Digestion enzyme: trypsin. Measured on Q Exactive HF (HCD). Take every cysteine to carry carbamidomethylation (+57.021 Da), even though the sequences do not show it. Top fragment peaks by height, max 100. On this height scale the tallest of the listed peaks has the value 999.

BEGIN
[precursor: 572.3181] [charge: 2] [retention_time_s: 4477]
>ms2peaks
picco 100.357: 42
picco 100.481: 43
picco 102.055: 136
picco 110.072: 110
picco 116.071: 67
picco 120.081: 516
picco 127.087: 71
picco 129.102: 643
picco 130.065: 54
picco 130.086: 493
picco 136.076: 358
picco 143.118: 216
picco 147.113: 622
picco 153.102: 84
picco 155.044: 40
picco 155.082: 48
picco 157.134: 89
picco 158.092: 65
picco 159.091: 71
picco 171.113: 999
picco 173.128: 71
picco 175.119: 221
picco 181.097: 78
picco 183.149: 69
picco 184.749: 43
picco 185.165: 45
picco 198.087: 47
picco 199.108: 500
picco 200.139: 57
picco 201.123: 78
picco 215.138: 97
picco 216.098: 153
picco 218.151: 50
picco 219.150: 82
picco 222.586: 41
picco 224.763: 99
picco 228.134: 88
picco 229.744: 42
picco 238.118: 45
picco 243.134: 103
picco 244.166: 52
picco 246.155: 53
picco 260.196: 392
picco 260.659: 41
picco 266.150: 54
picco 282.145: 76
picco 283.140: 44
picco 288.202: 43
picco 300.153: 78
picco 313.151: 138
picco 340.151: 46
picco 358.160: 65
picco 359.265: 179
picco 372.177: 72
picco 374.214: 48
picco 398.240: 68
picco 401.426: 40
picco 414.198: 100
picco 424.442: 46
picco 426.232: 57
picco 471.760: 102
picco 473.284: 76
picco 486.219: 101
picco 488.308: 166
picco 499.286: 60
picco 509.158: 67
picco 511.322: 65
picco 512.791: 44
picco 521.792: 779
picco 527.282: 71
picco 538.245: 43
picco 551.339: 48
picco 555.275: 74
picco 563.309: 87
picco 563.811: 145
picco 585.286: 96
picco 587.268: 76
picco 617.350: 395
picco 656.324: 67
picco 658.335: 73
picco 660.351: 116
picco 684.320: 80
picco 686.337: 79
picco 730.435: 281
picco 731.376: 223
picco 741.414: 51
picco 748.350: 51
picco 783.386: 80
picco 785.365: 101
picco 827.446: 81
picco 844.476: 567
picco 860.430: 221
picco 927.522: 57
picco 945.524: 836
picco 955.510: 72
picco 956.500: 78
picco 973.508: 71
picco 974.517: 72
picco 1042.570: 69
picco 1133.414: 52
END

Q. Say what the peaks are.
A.
- 147.113: y1 +K
- 260.196: y2 +L
- 359.265: y3 +V
- 488.308: y4 +E
- 617.350: y5 +E
- 730.435: y6 +I
- 844.476: y7 +N
- 945.524: y8 +T
- 1042.570: y9 +P
- 521.792: y9++
- 199.108: b2 +TP
- 300.153: b3 +T
- 414.198: b4 +N
- 527.282: b5 +I
- 656.324: b6 +E
- 785.365: b7 +E
- 129.102: y1-H2O
- 130.086: y1-NH3
- 827.446: y7-NH3
- 927.522: y8-H2O
- 512.791: y9-H2O++
- 181.097: b2-H2O
- 282.145: b3-H2O
- 171.113: a2
- 499.286: a5
- 563.309: precursor-H2O++
- 198.087: TN-H2O internal
- 200.139: NI-CO internal
- 215.138: IE-CO internal
- 216.098: TN internal
- 228.134: NI internal
- 243.134: IE internal
- 313.151: PTN internal
- 340.151: EEV-H2O internal
- 358.160: EEV internal
- 372.177: IEE internal
- 426.232: PTNI internal
- 486.219: NIEE internal
- 555.275: PTNIE internal
- 684.320: PTNIEE internal
- 102.055: immonium E

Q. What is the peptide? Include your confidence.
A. {"TPTNIEEVLK": "near certain"}